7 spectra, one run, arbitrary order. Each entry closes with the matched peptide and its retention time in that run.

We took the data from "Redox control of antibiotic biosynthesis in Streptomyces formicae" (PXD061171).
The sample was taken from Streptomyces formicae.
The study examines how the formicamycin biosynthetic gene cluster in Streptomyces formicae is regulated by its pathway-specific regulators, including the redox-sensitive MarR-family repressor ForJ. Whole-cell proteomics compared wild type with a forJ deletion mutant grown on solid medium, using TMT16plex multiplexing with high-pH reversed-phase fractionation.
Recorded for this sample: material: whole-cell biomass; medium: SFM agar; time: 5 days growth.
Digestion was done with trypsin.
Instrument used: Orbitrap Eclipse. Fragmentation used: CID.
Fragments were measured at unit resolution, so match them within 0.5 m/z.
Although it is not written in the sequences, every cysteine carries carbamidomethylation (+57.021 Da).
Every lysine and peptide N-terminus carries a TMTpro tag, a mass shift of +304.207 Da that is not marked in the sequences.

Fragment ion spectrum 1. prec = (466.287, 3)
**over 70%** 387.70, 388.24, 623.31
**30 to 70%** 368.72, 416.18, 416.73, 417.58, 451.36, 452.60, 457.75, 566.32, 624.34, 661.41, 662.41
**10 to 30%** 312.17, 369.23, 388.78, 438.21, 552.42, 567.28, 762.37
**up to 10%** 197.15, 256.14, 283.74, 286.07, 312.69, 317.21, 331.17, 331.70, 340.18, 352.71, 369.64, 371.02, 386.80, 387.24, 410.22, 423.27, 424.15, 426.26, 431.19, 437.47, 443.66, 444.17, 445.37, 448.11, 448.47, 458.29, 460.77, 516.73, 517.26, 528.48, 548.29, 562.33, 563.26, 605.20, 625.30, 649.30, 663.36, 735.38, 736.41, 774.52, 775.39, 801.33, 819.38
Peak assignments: 451.36 y1 +K, 566.32 y2 +D, 623.31 y3 +G, 312.17 y3 2+, 736.41 y4 +I, 368.72 y4 2+, 661.41 b3 +GWL, 331.17 b3 2+, 774.52 b4 +I, 387.70 b4 2+, 416.73 b5 2+ +G, 567.28 y2 isotope, 624.34 y3 isotope
Rank 1: GWLIGDK - 99%
Eluted at 77.9 min

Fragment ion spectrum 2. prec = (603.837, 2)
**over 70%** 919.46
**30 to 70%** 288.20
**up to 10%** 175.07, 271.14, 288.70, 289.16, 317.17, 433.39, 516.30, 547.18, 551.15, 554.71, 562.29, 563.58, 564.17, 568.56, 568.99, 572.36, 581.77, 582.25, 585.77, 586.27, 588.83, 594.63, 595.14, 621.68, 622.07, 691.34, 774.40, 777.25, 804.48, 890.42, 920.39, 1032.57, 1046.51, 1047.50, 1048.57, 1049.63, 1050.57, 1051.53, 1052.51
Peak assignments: 175.07 y1 +R, 288.20 y2 +I, 516.30 y4 +LD, 562.29 b2 +QE, 691.34 b3 +E, 804.48 b4 +L, 919.46 b5 +D, 1032.57 b6 +I, 920.39 b5 isotope
Rank 1: QEELDIR - 99%
Eluted at 54.6 min

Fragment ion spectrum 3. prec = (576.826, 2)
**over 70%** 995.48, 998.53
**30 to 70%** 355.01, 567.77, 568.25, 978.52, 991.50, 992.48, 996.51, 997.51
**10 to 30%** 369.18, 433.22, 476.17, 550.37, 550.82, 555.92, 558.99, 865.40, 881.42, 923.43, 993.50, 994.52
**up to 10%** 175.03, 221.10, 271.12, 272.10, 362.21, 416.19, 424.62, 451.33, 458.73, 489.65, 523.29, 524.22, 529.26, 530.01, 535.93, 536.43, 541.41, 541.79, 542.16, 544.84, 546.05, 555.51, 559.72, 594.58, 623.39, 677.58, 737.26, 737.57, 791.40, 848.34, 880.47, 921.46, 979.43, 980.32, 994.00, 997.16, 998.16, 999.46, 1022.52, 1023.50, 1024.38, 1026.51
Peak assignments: 175.03 y1 +R, 416.19 y3 +QL, 791.40 y6 +NFN, 362.21 b1 +G, 476.17 b2 +N, 623.39 b3 +F, 737.26 b4 +N, 865.40 b5 +Q, 978.52 b6 +L, 271.12 y2-NH3, 848.34 b5-NH3, 568.25 parent-H2O 2+, 979.43 b6 isotope
Rank 1: GNFNQLR - 99%
Eluted at 49.7 min

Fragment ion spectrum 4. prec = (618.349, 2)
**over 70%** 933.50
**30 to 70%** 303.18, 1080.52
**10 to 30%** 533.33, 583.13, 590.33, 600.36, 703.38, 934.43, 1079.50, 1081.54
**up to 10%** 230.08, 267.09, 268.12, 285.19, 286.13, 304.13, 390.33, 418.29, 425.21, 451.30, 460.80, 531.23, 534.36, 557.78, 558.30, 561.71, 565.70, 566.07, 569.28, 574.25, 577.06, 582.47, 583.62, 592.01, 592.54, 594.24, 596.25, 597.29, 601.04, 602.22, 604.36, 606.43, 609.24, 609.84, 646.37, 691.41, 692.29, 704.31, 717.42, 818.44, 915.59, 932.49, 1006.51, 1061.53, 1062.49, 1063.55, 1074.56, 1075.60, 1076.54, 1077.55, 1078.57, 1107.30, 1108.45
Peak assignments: 303.18 y2 +QR, 590.33 y5 +ATD, 703.38 y6 +I, 818.44 y7 +D, 533.33 b2 +LD, 646.37 b3 +I, 717.42 b4 +A, 933.50 b6 +TD, 1061.53 b7 +Q, 285.19 y2-H2O, 286.13 y2-NH3, 390.33 a1, 609.24 parent-H2O 2+, 534.36 b2 isotope, 704.31 y6 isotope, 934.43 b6 isotope, 1062.49 b7 isotope
Rank 1: LDIATDQR - 99%
Eluted at 57.0 min

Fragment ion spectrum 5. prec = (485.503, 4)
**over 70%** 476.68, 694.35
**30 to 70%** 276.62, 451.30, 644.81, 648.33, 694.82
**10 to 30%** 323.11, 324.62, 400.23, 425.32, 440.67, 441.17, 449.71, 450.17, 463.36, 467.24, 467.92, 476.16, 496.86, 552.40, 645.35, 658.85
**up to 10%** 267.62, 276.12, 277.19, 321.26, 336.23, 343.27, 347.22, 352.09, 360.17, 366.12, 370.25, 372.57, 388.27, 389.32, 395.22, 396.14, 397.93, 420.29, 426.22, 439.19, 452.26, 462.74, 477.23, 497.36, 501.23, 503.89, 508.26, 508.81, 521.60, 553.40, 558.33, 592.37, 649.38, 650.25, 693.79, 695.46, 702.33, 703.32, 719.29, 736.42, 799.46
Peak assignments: 451.30 y1 +K, 552.40 y2 +T, 276.62 y2 2+, 420.29 b1 +D, 648.33 b3 +ID, 719.29 b4 +A, 644.81 b9 2+, 694.35 b10 2+ +V, 463.36 b6-H2O 2+, 452.26 y1 isotope, 553.40 y2 isotope, 649.38 b3 isotope
Rank 1: DIDASHDDDVTK - 99%
Eluted at 49.3 min

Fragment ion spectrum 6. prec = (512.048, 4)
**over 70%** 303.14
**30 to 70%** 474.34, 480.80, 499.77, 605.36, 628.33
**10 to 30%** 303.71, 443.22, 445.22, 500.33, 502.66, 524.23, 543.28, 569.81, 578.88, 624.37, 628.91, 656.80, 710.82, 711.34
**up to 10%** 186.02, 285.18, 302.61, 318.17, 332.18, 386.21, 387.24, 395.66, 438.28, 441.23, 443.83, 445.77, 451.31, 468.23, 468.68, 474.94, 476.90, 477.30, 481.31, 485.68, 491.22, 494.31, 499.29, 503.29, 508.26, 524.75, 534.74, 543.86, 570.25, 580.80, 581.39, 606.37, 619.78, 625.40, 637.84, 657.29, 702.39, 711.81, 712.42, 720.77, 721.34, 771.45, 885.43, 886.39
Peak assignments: 451.31 y1 +K, 508.26 y2 +G, 605.36 y3 +P, 303.14 y3 2+, 445.22 y6 2+ +VGQ, 480.80 y7 2+ +A, 524.23 y8 2+ +S, 580.80 y9 2+ +L, 637.84 y10 2+ +N, 711.34 y11 2+ +F, 477.30 b2 +TA, 624.37 b3 +F, 771.45 b4 +F, 885.43 b5 +N, 443.22 b5 2+, 499.77 b6 2+ +L, 543.28 b7 2+ +S, 578.88 b8 2+ +A, 628.33 b9 2+ +V, 656.80 b10 2+ +G, 569.81 b8-H2O 2+, 625.40 b3 isotope, 886.39 b5 isotope
Rank 1: TAFFNLSAVGQPGK - 99%
Eluted at 85.1 min

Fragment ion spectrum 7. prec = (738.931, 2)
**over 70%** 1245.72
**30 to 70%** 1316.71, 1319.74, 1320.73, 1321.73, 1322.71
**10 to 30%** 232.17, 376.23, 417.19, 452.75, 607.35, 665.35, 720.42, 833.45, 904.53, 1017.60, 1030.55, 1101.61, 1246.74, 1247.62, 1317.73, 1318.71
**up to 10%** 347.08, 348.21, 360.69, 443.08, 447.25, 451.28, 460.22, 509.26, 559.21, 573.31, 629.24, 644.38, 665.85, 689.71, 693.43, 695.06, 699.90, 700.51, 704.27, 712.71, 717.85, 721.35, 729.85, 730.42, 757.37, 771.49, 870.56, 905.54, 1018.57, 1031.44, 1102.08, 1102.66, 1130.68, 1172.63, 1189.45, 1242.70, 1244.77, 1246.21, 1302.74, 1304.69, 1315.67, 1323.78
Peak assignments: 232.17 y2 +GR, 347.08 y3 +D, 460.22 y4 +L, 573.31 y5 +L, 644.38 y6 +A, 757.37 y7 +L, 870.56 y8 +L, 1030.55 y9 +C, 1101.61 y10 +A, 376.23 b1 +A, 447.25 b2 +A, 607.35 b3 +C, 720.42 b4 +L, 833.45 b5 +L, 904.53 b6 +A, 1017.60 b7 +L, 1130.68 b8 +L, 1245.72 b9 +D, 1302.74 b10 +G, 348.21 a1, 729.85 parent-H2O 2+, 721.35 b4 isotope, 905.54 b6 isotope, 1018.57 b7 isotope, 1031.44 y9 isotope
Rank 1: AACLLALLDGR - 99%
Eluted at 99.7 min